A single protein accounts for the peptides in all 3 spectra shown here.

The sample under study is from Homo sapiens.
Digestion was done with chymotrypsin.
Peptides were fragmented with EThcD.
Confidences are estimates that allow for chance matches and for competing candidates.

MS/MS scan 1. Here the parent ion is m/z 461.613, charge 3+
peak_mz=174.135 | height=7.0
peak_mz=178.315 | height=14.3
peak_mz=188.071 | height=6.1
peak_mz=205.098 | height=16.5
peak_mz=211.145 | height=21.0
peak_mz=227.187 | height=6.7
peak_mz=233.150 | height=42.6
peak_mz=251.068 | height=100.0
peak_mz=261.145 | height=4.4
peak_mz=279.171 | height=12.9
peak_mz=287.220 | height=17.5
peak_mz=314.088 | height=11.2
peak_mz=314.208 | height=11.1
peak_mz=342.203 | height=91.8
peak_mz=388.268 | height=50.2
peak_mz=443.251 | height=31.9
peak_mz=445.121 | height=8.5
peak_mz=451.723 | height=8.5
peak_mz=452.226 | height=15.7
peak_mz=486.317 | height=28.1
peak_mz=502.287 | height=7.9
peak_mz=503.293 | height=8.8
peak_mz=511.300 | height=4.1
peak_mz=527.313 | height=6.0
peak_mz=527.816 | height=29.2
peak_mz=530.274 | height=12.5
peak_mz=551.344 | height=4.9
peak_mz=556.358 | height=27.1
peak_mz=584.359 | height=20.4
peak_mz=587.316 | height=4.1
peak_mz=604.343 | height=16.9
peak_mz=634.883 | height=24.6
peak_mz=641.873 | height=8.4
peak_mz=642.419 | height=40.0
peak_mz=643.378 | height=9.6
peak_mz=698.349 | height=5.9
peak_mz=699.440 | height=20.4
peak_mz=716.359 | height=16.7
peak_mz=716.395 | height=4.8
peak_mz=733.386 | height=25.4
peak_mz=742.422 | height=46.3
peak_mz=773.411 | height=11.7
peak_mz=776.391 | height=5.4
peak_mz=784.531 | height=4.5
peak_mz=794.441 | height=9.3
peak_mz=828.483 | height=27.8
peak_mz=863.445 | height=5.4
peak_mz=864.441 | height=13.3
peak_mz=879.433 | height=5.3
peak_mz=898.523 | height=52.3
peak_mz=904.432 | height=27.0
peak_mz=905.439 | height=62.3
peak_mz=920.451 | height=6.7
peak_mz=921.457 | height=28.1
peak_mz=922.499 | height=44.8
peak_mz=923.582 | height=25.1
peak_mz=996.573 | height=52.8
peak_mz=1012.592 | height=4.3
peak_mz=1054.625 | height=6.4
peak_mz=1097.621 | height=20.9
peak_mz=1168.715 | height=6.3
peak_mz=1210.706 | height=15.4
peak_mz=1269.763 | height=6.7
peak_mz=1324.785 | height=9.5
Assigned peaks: y2+ (233.150), y9+ (1012.592), z4+ (486.317), z5+ (642.419), z6+ (699.440), z7+ (828.483), z9+ (996.573), z10+ (1097.621), z11+ (1210.706), c1+ (174.135), c2+ (287.220), c3+ (388.268), c5+ (556.358), c7+ (742.422), c8+ (898.523), c9+ (1054.625), c9++ (527.816), c10++ (584.359), c11++ (634.883)
Best match: RITAPEGRRITL
Certainty: confident, 99%
Other candidates: none

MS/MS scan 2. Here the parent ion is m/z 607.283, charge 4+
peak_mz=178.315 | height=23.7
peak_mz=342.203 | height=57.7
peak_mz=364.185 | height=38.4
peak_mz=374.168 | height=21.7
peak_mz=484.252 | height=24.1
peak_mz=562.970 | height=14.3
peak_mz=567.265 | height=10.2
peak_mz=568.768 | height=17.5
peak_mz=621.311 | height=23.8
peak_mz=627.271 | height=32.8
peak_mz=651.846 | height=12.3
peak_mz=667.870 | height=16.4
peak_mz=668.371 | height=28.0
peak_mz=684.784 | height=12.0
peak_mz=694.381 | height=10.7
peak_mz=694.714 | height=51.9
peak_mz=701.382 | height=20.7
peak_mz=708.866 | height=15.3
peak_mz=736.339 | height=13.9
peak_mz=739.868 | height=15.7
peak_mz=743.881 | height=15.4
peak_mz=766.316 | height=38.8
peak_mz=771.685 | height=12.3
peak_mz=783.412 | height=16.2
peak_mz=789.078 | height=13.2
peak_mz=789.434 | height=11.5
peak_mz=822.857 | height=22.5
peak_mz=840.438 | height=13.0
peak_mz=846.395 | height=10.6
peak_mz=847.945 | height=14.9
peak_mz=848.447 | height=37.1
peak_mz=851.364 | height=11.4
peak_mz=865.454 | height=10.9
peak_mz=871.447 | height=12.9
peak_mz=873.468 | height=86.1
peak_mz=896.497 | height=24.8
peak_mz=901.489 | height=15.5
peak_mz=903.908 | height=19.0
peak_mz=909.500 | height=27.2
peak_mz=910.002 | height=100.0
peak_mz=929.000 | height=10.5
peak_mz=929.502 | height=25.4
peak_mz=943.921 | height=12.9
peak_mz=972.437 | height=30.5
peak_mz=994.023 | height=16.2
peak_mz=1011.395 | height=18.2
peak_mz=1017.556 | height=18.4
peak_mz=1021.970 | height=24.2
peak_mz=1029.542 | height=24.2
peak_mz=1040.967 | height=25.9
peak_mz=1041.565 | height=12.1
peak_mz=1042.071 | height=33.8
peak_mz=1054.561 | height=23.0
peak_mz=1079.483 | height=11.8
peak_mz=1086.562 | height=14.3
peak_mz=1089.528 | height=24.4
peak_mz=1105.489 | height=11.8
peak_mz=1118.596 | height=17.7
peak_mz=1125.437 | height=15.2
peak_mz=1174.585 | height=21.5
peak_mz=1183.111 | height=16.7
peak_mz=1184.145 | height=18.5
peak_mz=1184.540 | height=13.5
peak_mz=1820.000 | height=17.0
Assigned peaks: z7+ (783.412), z8+ (896.497), z10+ (1174.585), z11++ (651.846), z12++ (708.866), z14++ (846.395), z15++ (903.908), z16++ (972.437), z17++ (1040.967), z18++ (1105.489), c4+ (484.252), c5+ (621.311), c6+ (736.339), c7+ (851.364), c8+ (1011.395), c9+ (1125.437), c10++ (627.271), c11++ (684.784), c12++ (766.316), c13++ (822.857), c15++ (943.921), c16++ (1021.970), c17++ (1079.483)
Best match: SLEHHDDC[+57.0215]NKDYLEIRDGPL
Certainty: confident, 99%
Other candidates: none

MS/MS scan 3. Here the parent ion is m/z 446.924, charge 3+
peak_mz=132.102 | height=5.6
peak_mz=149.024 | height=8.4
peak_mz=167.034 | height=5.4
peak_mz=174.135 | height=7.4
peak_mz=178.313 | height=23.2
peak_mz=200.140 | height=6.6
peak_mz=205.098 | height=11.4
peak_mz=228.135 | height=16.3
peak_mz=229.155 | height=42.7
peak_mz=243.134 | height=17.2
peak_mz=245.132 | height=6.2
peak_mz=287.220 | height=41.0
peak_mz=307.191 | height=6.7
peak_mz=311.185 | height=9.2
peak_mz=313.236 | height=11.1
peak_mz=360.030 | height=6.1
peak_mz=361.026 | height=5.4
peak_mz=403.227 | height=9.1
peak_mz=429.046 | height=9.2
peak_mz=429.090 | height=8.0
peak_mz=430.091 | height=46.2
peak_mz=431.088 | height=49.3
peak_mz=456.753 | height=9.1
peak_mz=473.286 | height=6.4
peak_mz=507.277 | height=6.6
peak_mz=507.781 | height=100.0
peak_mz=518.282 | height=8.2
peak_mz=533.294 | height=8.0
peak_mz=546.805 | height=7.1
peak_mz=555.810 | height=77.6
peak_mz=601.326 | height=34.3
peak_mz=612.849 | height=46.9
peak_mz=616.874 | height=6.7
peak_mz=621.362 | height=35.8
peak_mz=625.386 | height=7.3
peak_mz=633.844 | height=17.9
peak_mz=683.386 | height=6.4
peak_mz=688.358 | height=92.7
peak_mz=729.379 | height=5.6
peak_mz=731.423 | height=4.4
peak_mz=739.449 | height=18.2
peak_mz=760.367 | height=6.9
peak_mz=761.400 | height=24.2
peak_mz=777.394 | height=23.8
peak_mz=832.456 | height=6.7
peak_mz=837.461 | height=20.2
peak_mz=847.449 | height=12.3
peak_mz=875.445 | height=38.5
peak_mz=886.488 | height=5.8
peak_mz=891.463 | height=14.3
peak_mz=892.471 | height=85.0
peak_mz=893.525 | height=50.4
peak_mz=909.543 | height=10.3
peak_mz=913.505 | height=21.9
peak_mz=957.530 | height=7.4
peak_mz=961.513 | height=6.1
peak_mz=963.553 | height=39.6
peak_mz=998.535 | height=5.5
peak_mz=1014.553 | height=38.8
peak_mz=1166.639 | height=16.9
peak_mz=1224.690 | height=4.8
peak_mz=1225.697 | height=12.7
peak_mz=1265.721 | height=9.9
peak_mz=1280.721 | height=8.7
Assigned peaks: y1+ (132.102), y2+ (229.155), y9+ (909.543), z7+ (739.449), z9+ (893.525), z11+ (1166.639), b10++ (555.810), c1+ (174.135), c2+ (287.220), c5+ (601.326), c6+ (688.358), c8+ (913.505), c9+ (1014.553), c9++ (507.781), c11+ (1224.690), c11++ (612.849), b10-H2O++ (546.805)
Best match: RLC[+57.0215]GPSKPTLPL
Certainty: confident, 99%
Other candidates: none

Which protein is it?
Cubilin (CUBN, O60494).